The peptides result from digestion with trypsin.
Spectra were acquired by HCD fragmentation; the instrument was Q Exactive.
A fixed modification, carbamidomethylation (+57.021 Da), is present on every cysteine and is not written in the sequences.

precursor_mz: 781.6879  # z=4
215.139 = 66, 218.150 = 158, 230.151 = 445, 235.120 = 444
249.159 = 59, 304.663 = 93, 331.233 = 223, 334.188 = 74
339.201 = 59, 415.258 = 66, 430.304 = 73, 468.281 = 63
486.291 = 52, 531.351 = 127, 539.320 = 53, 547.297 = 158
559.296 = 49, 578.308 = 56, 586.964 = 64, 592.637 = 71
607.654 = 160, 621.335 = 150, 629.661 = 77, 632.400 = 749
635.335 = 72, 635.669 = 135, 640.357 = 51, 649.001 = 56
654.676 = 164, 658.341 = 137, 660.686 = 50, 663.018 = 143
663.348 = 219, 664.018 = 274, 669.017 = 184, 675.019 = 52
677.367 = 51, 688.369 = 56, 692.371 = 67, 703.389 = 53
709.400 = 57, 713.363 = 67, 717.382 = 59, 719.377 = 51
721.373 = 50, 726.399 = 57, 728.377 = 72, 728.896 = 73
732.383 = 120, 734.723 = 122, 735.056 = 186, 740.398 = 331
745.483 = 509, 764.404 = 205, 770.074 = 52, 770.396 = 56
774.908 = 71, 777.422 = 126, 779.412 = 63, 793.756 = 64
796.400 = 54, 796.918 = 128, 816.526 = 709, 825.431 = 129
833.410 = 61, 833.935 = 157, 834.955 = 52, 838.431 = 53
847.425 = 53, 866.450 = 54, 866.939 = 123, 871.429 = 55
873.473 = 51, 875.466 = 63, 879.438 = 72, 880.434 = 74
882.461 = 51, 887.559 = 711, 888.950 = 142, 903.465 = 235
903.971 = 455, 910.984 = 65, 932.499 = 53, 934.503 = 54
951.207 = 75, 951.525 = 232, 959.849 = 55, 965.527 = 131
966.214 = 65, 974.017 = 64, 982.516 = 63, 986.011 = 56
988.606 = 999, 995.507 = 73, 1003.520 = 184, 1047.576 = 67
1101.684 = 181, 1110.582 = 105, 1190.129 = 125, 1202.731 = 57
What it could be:
1. TKPHVNVGTIGHVDHGK(carb)TTLTAAITTVLAK [90%]
Mass error: +0.8 ppm | Intensity explained: 54% | Observed mass: 3122.722 Da
Fragment annotation:
y(2) 218.15
y(3) 331.23
y(4) 430.30
y(5) 531.35
y(6) 632.40
y(7) 745.48
y(8) 816.53
y(9) 887.56
y(10) 988.61
y(11) 1101.68
y(12) 1202.73
y(28)^3 965.53
b(2) 230.15
b(6) 677.37
b(9) 934.50
b(10) 1047.58
b(12)^2 621.34
b(14)^2 728.38
b(15)^2 796.92
b(16)^2 825.43
b(17)^2 910.98
b(17)^3 607.65
b(19)^3 675.02
b(22)^3 770.07
b(23)^2 1190.13
b(23)^3 793.76
y(10)-NH3^2 486.29
b(14)-H2O^2 719.38
b(19)-NH3^2 1003.52
b(21)-NH3^2 1110.58
parent-NH3^4 777.42
int(TI) 215.14
int(PH) 235.12
int(PHV) 334.19
int(ITTV) 415.26
int(PHVNV) 547.30